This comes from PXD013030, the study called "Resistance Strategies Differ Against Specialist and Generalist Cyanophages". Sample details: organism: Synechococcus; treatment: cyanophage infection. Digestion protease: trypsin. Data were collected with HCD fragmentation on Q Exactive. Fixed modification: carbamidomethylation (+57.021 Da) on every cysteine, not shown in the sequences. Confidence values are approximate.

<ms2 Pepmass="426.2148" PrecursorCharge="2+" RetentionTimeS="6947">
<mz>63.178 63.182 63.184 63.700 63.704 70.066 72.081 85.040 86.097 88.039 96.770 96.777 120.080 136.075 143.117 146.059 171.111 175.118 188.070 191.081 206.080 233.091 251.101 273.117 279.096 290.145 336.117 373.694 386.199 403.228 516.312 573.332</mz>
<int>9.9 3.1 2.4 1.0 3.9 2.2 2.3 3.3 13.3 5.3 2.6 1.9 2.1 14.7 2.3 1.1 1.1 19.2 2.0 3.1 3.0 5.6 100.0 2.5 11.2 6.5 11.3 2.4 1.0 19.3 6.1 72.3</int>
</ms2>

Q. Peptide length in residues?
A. The peptide has 7 residues.

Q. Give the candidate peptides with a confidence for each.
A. DYGLIDR - 0.99

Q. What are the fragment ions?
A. 86.10: L/I immonium; 88.04: a1; 136.08: Y immonium; 143.12: int(GL-CO); 171.11: int(GL); 175.12: y1; 251.10: a2; 273.12: y2-NH3; 279.10: b2; 290.15: y2; 336.12: b3; 386.20: y3-NH3; 403.23: y3; 516.31: y4; 573.33: y5

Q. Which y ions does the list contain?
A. y1, y2, y3, y4 and y5.

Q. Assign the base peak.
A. You are looking at a2 at m/z 251.101, which corresponds to the first 2 residues (DY), charge 1+, minus CO.

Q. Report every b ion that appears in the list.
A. b2 and b3.